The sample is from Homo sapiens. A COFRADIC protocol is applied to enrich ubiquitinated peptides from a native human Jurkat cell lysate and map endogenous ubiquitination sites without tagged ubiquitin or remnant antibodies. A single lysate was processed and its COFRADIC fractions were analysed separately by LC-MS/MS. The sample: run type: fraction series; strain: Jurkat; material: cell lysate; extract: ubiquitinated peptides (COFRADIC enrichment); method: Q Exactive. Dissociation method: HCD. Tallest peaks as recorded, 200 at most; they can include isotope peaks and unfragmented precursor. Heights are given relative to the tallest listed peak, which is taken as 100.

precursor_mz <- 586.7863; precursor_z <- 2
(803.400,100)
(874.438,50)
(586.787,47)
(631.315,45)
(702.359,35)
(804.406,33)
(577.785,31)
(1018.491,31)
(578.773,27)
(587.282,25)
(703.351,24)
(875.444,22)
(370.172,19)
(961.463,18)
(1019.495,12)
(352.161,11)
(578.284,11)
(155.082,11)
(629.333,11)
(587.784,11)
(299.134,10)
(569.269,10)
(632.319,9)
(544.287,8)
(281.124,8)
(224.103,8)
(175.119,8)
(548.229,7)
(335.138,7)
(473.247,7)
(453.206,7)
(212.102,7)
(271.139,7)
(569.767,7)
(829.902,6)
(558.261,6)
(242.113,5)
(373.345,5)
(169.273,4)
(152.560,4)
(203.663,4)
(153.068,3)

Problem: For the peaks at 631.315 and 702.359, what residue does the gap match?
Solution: The match is alanine (A): gap 71.044, residue mass 71.037.

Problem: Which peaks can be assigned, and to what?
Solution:
y1 +R	175.119
y4 +SNP	473.247
y5 +A	544.287
y6 +S	631.315
y7 +A	702.359
y8 +T	803.400
y9 +A	874.438
y10 +S	961.463
y11 +G	1018.491
b2 +GP	155.082
b3 +G	212.102
b4 +S	299.134
b5 +A	370.172
b4-H2O	281.124
b5-H2O	352.161
b6-H2O	453.206
a4	271.139
precursor-H2O^2	577.785
precursor^2	586.787
int(PGS-H2O)	224.103
int(PGS)	242.113
precursor-H2O^2 isotope	578.284
y6 isotope	632.319
y8 isotope	804.406
y9 isotope	875.444
y11 isotope	1019.495

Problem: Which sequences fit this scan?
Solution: GPGSATASASNPR (prob. 0.99)

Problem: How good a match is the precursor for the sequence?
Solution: The deviation from the calculated m/z of 586.7864 is -0.1 ppm.

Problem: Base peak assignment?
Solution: m/z: 803.400 | Ion: y8 | Description: the last 8 residues (TASASNPR), charge 1+

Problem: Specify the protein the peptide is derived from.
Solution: CREB-regulated transcription coactivator 2 (CRTC2, Q53ET0), residues 8 to 20.

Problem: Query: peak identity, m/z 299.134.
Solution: The peak at m/z 299.134 is the ion b4, which here means the first 4 residues (GPGS), charge 1+.